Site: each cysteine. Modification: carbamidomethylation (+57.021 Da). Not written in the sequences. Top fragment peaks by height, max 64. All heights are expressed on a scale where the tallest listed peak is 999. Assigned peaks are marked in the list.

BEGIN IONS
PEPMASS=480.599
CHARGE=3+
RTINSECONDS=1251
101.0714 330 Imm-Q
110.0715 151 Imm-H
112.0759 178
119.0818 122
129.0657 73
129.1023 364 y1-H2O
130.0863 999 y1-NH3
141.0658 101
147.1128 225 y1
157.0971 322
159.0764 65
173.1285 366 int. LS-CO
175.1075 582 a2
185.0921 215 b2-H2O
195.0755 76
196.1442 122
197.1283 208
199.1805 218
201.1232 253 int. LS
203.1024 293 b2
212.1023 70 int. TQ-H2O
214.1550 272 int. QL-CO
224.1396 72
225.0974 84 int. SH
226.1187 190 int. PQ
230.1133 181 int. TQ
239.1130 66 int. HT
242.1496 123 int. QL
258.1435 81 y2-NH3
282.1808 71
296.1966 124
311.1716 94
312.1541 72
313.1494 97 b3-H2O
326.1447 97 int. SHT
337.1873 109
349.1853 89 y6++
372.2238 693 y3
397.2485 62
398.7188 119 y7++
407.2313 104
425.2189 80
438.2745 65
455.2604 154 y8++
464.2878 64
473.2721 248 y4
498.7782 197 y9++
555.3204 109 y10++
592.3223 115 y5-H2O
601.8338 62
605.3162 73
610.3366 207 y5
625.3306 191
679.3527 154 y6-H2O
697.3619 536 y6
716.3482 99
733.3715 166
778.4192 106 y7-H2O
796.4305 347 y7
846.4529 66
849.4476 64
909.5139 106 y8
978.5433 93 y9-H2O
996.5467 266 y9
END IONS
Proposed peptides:
- TTQLSLVSHTPQK: 0.99
Modified residues: none
Calculated mass: 1438.7780 Da
Share of listed intensity explained: 73%
Source protein: Complement factor I (CFI, A0A384BZQ7)
Precursor neutral mass: 1438.775 Da
Residues the ladder does not order: P11-Q12

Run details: Sample organism: Ursus arctos arctos. Plasma proteomics of wild subadult Scandinavian brown bears sampled during hibernation (winter) and in the active state (summer). Paired winter and summer samples from the same bears allow identification of proteins linked to hibernation physiology. Sample conditions: material: blood plasma (EDTA); extract: 50K MWCO filter permeate. The digestion used trypsin. Spectra were acquired by HCD fragmentation; the instrument was Q Exactive HF.